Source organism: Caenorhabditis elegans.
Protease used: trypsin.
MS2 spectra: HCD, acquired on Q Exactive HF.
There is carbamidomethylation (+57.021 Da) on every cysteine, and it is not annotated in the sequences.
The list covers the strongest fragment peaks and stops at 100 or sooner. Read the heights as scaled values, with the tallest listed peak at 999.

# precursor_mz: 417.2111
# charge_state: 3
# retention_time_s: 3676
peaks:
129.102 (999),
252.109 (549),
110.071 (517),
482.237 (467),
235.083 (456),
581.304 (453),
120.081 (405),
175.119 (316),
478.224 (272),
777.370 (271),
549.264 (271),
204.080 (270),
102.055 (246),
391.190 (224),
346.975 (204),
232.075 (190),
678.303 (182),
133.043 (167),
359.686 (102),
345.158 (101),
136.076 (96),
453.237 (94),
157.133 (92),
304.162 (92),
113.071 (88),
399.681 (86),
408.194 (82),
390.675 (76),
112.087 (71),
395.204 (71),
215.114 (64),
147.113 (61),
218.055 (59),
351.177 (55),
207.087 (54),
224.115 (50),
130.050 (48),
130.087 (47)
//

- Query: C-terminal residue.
  R (arginine).

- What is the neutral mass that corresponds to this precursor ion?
  Taking the proton mass 1.00728 off the m/z and then multiplying by 3 gives 1248.611 Da.

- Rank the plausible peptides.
  CAIKVEASSER
Conf.: confident, 99%

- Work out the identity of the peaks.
  102.06 is imm E, 112.09 is imm R-17, 133.04 is a1, 175.12 is y1, 204.08 is a2, 232.08 is b2, 304.16 is y2, 345.16 is b3, 391.19 is y3, 453.24 is y8(2+), 478.22 is y4, 549.26 is y5, 678.30 is y6, 777.37 is y7

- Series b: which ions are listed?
  b2 and b3.